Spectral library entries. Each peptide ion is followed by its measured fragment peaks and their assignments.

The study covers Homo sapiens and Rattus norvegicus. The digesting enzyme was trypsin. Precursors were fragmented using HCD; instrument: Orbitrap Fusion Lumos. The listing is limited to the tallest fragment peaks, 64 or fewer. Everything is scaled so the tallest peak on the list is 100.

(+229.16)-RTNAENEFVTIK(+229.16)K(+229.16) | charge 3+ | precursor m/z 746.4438
102.056	4	imm E
110.072	8	?
120.082	9	imm F
133.044	5	?
160.044	5	?
167.094	19	?
173.151	5	?
175.120	5	?
175.157	7	?
178.055	27	?
178.338	21	?
183.057	14	?
188.161	8	?
210.027	16	?
230.172	100	cleaved tag
248.182	18	?
335.182	23	?
344.251	9	?
349.179	15	?
376.278	42	y1+
416.238	8	?
433.301	10	?
474.340	7	y4++
477.327	6	?
480.831	5	?
488.291	5	?
489.363	6	?
503.269	10	?
508.773	12	?
522.770	18	b7++
531.265	4	?
576.412	5	?
577.414	5	?
582.308	5	?
596.306	8	b8++
637.359	6	?
645.841	4	b9++
648.393	7	?
733.539	11	y2+
740.775	7	p-NH3+++
741.109	11	p-NH3+++ 13C
766.401	5	?
784.417	4	b5-NH3+
790.551	4	?
801.445	6	b5+
846.623	6	y3+
898.463	5	b6-NH3+
941.046	5	?
947.673	14	y4+
1016.536	6	a7+
1021.435	4	?
1027.507	7	b7-NH3+
1031.602	5	?
1032.098	9	?
1032.599	12	?
1040.610	23	?
1041.110	31	?
1044.534	10	b7+
1046.739	6	y5+
1262.673	6	?
1476.810	5	?
1906.063	4	?
1923.090	10	?
1927.102	5	?
Probability correct: 99%